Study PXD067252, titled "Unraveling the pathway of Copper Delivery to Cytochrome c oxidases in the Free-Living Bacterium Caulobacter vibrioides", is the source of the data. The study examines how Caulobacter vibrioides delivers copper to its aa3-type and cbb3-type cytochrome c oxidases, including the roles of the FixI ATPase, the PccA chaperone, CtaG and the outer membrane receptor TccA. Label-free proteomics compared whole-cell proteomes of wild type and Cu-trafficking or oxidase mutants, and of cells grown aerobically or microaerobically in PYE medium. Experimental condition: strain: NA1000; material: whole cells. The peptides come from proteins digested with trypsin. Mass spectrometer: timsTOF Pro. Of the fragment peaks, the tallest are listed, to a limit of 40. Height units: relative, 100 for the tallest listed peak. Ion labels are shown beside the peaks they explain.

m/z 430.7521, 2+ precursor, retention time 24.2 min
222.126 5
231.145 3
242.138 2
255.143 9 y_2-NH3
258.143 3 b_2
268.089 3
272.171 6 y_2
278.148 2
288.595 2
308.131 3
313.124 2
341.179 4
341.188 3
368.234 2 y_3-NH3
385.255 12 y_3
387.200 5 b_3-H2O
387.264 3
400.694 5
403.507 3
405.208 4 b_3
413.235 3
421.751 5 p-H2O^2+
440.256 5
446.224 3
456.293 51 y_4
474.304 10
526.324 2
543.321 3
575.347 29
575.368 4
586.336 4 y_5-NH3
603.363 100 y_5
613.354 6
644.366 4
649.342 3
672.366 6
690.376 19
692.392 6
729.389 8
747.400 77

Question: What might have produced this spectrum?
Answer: EKFAIPR (98%)

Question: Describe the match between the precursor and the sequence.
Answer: Using the theoretical m/z of 430.7531, one obtains an error of -2.3 ppm.

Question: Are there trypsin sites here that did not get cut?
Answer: No cut occurred after K2, so the count is 1.

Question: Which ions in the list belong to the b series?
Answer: b2 and b3.

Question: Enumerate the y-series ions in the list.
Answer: y2, y3, y4 and y5.